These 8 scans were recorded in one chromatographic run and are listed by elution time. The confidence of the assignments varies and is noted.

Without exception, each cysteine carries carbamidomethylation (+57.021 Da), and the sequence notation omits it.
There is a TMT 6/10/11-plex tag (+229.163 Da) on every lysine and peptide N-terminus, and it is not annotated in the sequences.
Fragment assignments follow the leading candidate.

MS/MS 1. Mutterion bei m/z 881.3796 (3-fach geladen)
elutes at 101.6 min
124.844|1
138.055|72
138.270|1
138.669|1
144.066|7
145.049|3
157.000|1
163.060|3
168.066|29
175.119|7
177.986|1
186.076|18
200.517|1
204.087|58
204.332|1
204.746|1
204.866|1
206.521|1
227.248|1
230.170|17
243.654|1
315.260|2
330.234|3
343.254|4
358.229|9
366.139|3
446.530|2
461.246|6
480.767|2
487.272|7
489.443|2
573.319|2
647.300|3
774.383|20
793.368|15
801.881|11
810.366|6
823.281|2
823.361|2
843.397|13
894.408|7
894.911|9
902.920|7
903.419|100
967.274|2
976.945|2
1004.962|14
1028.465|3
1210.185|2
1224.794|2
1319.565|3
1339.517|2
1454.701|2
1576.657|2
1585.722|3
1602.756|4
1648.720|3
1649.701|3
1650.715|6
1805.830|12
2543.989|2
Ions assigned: y1 175.119; y4 461.246; b1 358.229; b2 487.272; b3 647.300; b4 810.366; b6 1028.465; a1 330.234; HexNAc fragment oxonium 138.055; HexNAc fragment oxonium 144.066; HexNAc-2H2O oxonium 168.066; HexNAc-H2O oxonium 186.076; HexNAc oxonium 204.087; HexHexNAc oxonium 366.139; Y0(2+) 801.881; Y1(2+) 903.419; Y2(2+) 1004.962; Y0 1602.756; Y1 1805.830; intact tag 230.170
Possible peptides:
#1 QECYAFNGTQR with an N-glycan of about 1038 Da, composition not settled, taking the precursor as the M+1 isotope peak [probable, 90%]

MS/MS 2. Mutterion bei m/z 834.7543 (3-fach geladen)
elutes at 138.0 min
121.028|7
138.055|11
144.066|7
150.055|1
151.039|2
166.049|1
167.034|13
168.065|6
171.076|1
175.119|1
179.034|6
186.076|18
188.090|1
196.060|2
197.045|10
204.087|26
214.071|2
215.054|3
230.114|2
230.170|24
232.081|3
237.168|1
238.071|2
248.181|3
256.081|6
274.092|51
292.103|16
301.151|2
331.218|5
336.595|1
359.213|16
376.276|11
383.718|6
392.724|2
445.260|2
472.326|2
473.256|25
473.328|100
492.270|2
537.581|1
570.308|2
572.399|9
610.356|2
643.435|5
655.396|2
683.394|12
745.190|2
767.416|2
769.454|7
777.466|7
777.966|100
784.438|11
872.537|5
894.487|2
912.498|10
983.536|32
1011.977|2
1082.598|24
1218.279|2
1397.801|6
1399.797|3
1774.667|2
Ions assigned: y1 376.276; y2 473.328; y2(2+) 237.168; y3 572.399; y4 643.435; y6 872.537; b1 359.213; b2 473.256; b3 570.308; b4 683.394; b5 784.438; b6 912.498; b7 983.536; b8 1082.598; b5-NH3 767.416; b6-H2O 894.487; a1 331.218; a2 445.260; a4 655.396; HexNAc fragment oxonium 138.055; HexNAc fragment oxonium 144.066; HexNAc-2H2O oxonium 168.065; HexNAc-H2O oxonium 186.076; HexNAc oxonium 204.087; NeuAc-H2O oxonium 274.092; NeuAc oxonium 292.103; Y0(2+) 777.966; internal TQ 230.114; internal TQA 301.151; internal PLTQAV 610.356; intact tag 230.170
Possible peptides:
#1 ENPLT[Glycan:O-HexNAc1Hex1NeuAc2]QAVPK [probable, 90%]
Intensity explained: 83%; Source protein: Complement component C7 (C7, P10643)

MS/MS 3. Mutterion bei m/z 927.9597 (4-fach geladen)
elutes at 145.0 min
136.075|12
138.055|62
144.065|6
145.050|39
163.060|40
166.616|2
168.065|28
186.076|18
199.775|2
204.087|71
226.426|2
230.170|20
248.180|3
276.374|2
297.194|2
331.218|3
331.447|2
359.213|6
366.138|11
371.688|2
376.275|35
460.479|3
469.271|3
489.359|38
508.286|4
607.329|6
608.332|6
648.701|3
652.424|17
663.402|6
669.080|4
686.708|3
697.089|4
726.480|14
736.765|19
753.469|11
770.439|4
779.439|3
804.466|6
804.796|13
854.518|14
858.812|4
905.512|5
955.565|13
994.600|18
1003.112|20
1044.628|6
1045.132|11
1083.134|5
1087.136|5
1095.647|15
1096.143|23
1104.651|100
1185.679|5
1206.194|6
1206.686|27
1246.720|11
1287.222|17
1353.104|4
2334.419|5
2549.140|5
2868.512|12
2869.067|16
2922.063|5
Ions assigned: y1 376.275; y2 489.359; y3 652.424; y4 753.469; y5 854.518; y6 955.565; b4 726.480; HexNAc fragment oxonium 138.055; HexNAc fragment oxonium 144.065; HexNAc-2H2O oxonium 168.065; HexNAc-H2O oxonium 186.076; HexNAc oxonium 204.087; HexHexNAc oxonium 366.138; Y0(3+) 669.080; Y1(3+) 736.765; Y2(3+) 804.466; Y0(2+) 1003.112; Y1(2+) 1104.651; Y2(2+) 1206.194; Y3(2+) 1287.222; imm Y 136.075; intact tag 230.170; Y2(3+) iso1 804.796; Y2(2+) iso1 1206.686
Possible peptides:
#1 RNILPN[Glycan:HexNAc2Hex8]ITTTYLK at M+1 [probable, 90%]
Intensity explained: 66%; Source protein: P2X purinoceptor 4 (P2RX4, Q99571)

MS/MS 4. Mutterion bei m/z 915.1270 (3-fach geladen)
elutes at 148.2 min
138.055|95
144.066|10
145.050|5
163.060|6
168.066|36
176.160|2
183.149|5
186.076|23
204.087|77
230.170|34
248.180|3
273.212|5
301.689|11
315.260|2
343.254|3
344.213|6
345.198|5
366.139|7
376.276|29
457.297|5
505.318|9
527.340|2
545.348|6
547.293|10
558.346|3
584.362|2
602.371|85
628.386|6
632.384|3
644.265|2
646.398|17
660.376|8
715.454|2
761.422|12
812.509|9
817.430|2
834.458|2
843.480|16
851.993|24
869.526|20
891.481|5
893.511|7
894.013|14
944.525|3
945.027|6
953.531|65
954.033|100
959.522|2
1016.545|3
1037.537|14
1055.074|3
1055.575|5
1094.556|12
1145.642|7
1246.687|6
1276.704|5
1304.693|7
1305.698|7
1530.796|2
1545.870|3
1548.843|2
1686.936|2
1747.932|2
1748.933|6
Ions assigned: y1 376.276; y2 505.318; y3 602.371; y3(2+) 301.689; y4 715.454; y5 812.509; y6 869.526; y8 1145.642; y9 1246.687; b1 344.213; b2 457.297; b3 558.346; b5 834.458; b6 891.481; y3-H2O 584.362; b5-NH3 817.430; HexNAc fragment oxonium 138.055; HexNAc fragment oxonium 144.066; HexNAc-2H2O oxonium 168.066; HexNAc-H2O oxonium 186.076; HexNAc oxonium 204.087; HexHexNAc oxonium 366.139; Y0(2+) 851.993; Y1(2+) 953.531; Y2(2+) 1055.074; intact tag 230.170; Y1(2+) iso1 954.033; Y2(2+) iso1 1055.575
Possible peptides:
#1 NLTFEGPLPEK plus an N-glycan near 1038 Da; its composition is open, taking the precursor as the M+2 isotope peak [probable, 90%]

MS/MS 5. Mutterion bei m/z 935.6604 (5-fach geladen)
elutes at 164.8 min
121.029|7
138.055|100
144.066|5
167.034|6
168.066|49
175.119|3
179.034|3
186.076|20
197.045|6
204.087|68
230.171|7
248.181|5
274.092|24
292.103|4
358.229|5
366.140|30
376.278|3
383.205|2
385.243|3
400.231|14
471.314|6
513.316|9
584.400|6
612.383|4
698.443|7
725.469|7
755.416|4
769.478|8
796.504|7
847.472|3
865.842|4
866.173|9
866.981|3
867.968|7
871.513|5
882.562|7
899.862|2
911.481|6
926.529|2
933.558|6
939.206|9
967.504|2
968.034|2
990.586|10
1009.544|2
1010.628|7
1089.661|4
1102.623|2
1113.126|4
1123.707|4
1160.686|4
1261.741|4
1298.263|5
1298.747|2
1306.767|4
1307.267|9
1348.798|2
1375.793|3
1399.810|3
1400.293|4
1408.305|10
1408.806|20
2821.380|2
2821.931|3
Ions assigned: y1 175.119; y4 400.231; y5 513.316; y6 612.383; y7 725.469; y8 796.504; y9 933.558; y10 990.586; y11 1089.661; y12 1160.686; y13 1261.741; y14 1375.793; b1 358.229; b2 471.314; b3 584.400; b4 698.443; b5 769.478; b6 882.562; b7 1010.628; b8 1123.707; y4-NH3 383.205; HexNAc fragment oxonium 138.055; HexNAc fragment oxonium 144.066; HexNAc-2H2O oxonium 168.066; HexNAc-H2O oxonium 186.076; HexNAc oxonium 204.087; HexHexNAc oxonium 366.140; Y0(3+) 871.513; Y1(3+) 939.206; Y0(2+) 1306.767; Y1(2+) 1408.305; intact tag 230.171; Y0(2+) iso1 1307.267; Y1(2+) iso1 1408.806
Possible peptides:
#1 QLINALQINNTAVGHALVLPAGR plus an N-glycan near 2061 Da; its composition is open, taking the precursor as the M+1 isotope peak [probable, 90%]

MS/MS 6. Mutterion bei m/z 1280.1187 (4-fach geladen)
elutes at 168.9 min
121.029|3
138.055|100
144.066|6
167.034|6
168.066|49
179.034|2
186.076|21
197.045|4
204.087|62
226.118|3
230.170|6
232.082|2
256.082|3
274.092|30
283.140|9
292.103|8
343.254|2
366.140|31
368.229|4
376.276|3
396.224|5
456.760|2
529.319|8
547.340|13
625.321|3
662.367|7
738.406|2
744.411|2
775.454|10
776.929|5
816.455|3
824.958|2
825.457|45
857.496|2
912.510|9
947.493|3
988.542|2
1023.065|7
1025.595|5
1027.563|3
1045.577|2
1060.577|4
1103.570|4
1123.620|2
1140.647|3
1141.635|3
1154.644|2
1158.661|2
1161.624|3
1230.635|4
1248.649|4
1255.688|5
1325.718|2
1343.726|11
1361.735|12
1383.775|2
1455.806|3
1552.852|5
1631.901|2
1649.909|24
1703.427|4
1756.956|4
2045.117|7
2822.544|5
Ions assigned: none made
Possible peptides: unidentified

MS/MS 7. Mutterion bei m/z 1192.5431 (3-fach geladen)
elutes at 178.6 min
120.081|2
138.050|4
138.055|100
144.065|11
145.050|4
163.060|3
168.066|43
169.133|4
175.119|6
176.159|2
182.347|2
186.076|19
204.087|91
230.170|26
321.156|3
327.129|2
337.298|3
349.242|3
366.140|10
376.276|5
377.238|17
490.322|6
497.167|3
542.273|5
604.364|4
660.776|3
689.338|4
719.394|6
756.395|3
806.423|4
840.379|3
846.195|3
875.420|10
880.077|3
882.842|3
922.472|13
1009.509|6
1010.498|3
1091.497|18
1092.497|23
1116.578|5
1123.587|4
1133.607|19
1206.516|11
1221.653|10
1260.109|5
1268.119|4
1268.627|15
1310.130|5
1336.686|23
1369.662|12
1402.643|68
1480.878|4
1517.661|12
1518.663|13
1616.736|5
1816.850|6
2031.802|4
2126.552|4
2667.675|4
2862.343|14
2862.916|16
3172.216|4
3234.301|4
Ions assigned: y1 175.119; y4 542.273; y5 689.338; y6 875.420; y8 1091.497; y9 1206.516; y11 1402.643; y12 1517.661; y13 1616.736; y15 1816.850; b1 377.238; b2 490.322; b3 604.364; b4 719.394; b5 806.423; b8 1133.607; y2-NH3 321.156; b8-NH3 1116.578; a1 349.242; HexNAc fragment oxonium 138.055; HexNAc fragment oxonium 144.065; HexNAc-2H2O oxonium 168.066; HexNAc-H2O oxonium 186.076; HexNAc oxonium 204.087; HexHexNAc oxonium 366.140; Y0(2+) 1268.119; Y1(2+) 1369.662; imm F 120.081; intact tag 230.170; y8 iso1 1092.497; y12 iso1 1518.663
Possible peptides:
#1 FLNDSIVDPVDSEWFGFYR, glycosylated (about 1038 Da of glycan, composition uncertain), taking the precursor as the M+2 isotope peak [probable, 90%]

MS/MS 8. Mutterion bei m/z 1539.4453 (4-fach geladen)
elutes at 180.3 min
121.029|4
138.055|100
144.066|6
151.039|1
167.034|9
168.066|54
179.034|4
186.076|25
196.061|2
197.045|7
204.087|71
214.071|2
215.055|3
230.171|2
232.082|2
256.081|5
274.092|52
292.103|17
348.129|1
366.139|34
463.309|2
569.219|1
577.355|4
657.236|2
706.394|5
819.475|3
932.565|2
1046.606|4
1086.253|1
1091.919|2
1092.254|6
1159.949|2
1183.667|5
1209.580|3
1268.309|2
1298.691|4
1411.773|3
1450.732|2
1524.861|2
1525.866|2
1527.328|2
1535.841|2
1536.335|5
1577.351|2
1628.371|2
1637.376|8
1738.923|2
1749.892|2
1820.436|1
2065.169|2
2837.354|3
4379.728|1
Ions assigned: y2 463.309; y3 577.355; y4 706.394; y5 819.475; y6 932.565; y7 1046.606; y8 1183.667; y9 1298.691; y10 1411.773; y11 1524.861; y15 2065.169; HexNAc fragment oxonium 138.055; HexNAc fragment oxonium 144.066; HexNAc-2H2O oxonium 168.066; HexNAc-H2O oxonium 186.076; HexNAc oxonium 204.087; NeuAc-H2O oxonium 274.092; NeuAc oxonium 292.103; HexHexNAc oxonium 366.139; HexHexNAcNeuAc oxonium 657.236; Y1(3+) 1091.919; Y0(2+) 1535.841; Y1(2+) 1637.376; Y2(2+) 1738.923; intact tag 230.171; Y1(3+) iso1 1092.254; y11 iso1 1525.866; Y0(2+) iso1 1536.335
Possible peptides:
#1 AFENVTDLQWLILDHNLLENSK plus an N-glycan near 3082 Da; its composition is open, taking the precursor as the M+2 isotope peak [probable, 90%]

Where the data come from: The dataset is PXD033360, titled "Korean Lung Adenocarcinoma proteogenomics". The biological material was derived from Homo sapiens. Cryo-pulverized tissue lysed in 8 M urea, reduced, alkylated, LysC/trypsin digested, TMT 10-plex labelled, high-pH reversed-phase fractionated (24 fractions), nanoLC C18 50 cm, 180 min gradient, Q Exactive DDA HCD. The sample: material: lung tissue; clinical group: never-smoker lung adenocarcinoma without EGFR or ALK alteration; extract: tryptic peptides, high-pH reversed-phase fraction, global proteome; fraction: 17. Proteolysis was carried out with trypsin. Instrument: Q Exactive, HCD.